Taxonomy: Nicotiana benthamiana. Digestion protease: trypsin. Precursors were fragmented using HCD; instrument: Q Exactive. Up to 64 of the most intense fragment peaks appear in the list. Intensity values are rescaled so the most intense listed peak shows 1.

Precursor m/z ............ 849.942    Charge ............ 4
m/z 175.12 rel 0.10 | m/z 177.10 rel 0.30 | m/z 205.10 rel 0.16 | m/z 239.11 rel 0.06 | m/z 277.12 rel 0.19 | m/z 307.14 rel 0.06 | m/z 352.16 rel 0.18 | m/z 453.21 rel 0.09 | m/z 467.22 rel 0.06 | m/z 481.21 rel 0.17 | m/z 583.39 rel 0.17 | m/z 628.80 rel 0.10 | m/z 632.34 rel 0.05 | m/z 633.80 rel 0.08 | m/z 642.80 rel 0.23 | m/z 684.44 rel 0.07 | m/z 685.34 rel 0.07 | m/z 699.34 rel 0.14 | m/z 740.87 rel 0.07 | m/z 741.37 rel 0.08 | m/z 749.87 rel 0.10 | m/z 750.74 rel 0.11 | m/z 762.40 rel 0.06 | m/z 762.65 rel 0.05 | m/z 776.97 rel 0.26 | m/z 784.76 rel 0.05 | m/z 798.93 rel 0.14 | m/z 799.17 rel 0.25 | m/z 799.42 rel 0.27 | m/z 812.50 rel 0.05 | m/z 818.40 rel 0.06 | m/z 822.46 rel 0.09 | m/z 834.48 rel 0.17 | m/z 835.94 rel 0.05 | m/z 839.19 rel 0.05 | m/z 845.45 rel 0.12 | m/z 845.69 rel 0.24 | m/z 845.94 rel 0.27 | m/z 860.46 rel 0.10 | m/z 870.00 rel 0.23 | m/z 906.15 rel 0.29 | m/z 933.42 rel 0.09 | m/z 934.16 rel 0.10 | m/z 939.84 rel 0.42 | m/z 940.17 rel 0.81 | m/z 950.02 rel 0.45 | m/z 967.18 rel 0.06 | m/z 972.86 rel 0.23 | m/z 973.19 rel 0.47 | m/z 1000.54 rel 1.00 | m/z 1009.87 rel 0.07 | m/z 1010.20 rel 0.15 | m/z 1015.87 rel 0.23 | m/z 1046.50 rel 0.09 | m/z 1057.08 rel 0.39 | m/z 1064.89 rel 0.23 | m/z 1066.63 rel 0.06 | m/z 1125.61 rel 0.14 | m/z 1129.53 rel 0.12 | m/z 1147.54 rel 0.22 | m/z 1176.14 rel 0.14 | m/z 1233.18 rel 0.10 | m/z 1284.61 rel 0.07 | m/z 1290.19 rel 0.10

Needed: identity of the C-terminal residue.
R (arginine).

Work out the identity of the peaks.
175.12 y1 +R
583.39 y5
684.44 y6 +T
812.50 y7 +Q
776.97 y14(2+)
834.48 y15(2+) +D
870.00 y16(2+) +A
950.02 y17(2+) +C[+57.0215]
1000.54 y18(2+) +T
1057.08 y19(2+) +L
1125.61 y20(2+) +H
750.74 y20(3+)
1176.14 y21(2+) +T
1290.19 y23(2+) +DI
860.46 y23(3+)
906.15 y24(3+) +H
939.84 y25(3+) +T
972.86 y26(3+) +V
1015.87 y27(3+) +E
1064.89 y28(3+) +F
205.10 b2 +GF
352.16 b3 +F
481.21 b4 +E
933.42 b8
1046.50 b9 +I
1147.54 b10 +T
1284.61 b11 +H
642.80 b11(2+)
699.34 b12(2+) +L
749.87 b13(2+) +T
1129.53 b10-H2O
633.80 b11-H2O(2+)
740.87 b13-H2O(2+)
177.10 a2
453.21 a4
845.45 precursor-H2O(4+)
845.69 precursor-NH3(4+)
239.11 int. TH
277.12 int. FE
467.22 int. EVTH
741.37 b13-H2O(2+) iso1
845.94 precursor-NH3(4+) iso1
940.17 y25(3+) iso1
973.19 y26(3+) iso1

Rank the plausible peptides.
GFFEVTHDITHLTC[+57.0215]ADFLRAPGVQTPVIVR
Confidence: confident